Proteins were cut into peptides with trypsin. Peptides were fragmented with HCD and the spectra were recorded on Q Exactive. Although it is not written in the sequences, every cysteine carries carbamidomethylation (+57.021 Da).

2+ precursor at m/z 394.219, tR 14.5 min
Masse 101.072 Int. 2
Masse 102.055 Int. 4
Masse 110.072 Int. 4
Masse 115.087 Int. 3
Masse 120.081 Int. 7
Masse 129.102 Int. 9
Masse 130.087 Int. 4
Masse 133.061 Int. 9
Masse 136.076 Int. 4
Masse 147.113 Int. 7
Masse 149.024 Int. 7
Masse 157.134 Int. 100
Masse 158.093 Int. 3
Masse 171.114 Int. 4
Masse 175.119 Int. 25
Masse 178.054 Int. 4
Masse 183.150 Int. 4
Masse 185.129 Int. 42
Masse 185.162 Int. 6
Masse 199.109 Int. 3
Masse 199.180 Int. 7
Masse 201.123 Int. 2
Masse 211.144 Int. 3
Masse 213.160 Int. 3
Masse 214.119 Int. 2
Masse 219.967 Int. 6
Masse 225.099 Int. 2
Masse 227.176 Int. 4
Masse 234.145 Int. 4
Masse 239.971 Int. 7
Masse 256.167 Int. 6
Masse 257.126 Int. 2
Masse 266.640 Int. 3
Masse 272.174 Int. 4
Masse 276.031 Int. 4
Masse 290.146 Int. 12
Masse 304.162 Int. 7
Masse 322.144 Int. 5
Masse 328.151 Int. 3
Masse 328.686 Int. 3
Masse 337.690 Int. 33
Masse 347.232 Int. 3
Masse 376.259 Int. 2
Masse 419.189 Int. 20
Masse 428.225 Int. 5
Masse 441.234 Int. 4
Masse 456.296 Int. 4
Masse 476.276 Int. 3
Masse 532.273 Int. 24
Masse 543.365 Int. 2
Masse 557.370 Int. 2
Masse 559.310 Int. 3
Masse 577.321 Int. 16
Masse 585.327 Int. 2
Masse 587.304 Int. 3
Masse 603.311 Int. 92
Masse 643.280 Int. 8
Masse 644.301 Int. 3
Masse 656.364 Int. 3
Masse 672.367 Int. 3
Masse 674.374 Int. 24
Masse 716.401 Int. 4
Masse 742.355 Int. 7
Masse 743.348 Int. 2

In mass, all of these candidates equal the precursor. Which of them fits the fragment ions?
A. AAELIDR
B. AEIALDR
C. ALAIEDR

C
Matches among the b and y ions: 3 for A, 3 for B and 9 for C.

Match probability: 0.98
Peaks accounted for: imm E (102.055), a2 (157.134), y1-NH3 (158.093), y1 (175.119), b2 (185.129), b3 (256.167), y4 2+ (266.640), y2 (290.146), y3 (419.189), y4 (532.273), y5 (603.311), y6 (716.401)